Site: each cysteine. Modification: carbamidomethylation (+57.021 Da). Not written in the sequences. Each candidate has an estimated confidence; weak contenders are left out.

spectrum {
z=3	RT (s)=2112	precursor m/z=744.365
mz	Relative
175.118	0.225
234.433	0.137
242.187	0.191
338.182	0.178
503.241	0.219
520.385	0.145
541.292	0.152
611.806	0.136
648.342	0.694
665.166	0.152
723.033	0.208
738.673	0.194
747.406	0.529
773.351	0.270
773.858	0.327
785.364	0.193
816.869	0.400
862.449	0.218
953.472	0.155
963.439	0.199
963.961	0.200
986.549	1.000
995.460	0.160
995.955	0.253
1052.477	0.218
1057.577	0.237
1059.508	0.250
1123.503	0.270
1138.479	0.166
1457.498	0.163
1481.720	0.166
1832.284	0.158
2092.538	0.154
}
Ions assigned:
175.118,y1
338.182,y2
648.342,y5
747.406,y6
862.449,y7
1123.503,y9
773.351,y13²⁺
816.869,y14²⁺
995.460,y17²⁺
242.187,b2
611.806,b11²⁺
723.033,precursor-CH4SO³⁺
738.673,precursor-NH3³⁺
773.858,y13²⁺ M+1
995.955,y17²⁺ M+1
Best hit: KLEDLSPSTHNM(ox)DVPNVYR
Estimated probability: 0.99
Modifications: oxidation on M12
Calculated mass: 2230.0688 Da
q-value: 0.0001
Source protein: Eukaryotic translation initiation factor 5A (ASPBRDRAFT_40413, A0A1L9UUD4)
Taxon: Aspergillus brasiliensis

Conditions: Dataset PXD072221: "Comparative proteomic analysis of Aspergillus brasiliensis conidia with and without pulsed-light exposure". Organism(s): Aspergillus brasiliensis CBS 101740. Sample conditions: strain: CBS 101740; material: conidia; treatment: pulsed light; dose: 1.24 J/cm2. Enzyme: trypsin. Acquired on Q Exactive HF.